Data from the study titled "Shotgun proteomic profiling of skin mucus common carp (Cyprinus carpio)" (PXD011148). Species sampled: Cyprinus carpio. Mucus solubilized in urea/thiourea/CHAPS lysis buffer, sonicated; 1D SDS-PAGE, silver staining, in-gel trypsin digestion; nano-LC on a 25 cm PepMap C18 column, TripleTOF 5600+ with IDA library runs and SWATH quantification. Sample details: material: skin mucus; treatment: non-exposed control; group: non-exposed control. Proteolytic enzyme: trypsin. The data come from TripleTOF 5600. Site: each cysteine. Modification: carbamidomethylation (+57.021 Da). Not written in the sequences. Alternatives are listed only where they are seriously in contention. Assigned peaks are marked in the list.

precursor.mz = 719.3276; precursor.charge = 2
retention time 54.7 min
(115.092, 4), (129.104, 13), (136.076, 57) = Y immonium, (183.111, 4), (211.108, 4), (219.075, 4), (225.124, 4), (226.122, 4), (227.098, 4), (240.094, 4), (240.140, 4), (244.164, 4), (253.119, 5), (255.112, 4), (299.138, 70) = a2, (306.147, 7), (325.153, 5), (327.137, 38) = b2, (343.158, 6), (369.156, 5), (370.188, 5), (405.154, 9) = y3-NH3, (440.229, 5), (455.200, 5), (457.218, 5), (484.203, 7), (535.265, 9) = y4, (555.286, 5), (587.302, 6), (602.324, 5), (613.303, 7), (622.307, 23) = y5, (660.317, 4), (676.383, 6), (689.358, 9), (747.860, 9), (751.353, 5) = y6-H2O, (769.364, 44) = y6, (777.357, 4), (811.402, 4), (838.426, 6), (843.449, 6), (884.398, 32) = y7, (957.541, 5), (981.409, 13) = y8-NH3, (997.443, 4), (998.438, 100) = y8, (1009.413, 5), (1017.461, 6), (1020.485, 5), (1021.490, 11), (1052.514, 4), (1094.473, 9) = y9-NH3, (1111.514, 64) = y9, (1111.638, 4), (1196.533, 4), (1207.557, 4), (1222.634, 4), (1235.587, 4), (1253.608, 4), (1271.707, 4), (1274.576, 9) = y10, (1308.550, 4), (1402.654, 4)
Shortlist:
* YYINDFSLCSR (99%)
Modifications: only the fixed ones
Chemical formula: C64H92N16O20S
Monoisotopic mass: 1436.6395 Da
Precursor error: +0.8 ppm
Cleavages seen: 7 of 10
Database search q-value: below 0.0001
Order not fixed by the main ion series: L8-R11